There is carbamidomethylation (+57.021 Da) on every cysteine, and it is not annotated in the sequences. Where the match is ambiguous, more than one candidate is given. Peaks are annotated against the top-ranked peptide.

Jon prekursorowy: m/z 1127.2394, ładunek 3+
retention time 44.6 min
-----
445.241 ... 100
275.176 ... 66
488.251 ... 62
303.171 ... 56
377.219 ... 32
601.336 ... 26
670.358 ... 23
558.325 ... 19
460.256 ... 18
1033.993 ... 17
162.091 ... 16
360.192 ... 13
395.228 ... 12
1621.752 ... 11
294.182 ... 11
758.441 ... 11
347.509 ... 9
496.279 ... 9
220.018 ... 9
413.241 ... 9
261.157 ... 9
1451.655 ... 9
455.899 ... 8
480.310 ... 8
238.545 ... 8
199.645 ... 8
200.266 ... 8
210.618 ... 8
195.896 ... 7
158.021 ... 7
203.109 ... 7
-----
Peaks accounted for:
mz,ion
261.16,y3 +GGK
445.24,y5 +PS
558.33,y6 +I
758.44,y8 +TV
303.17,b2 +[+26.0157]-IY
360.19,b3 +G
488.25,b4 +Q
601.34,b5 +L
496.28,y10-NH3++
670.36,b6-H2O
275.18,a2
460.26,a4
413.24,int. TPLT
Call: [+26.0157]-IYGQLSITPLTTPVNCNGMNNGHITVIPSGGK (40%)
Neutral mass: 3378.696 Da

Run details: In terms of species, the sample is from Flavobacterium johnsoniae UW101. Experimental condition: strain: UW101; extract: SDS-PAGE gel bands, trypsin digest. Digestion: trypsin. Run on Orbitrap Fusion Lumos.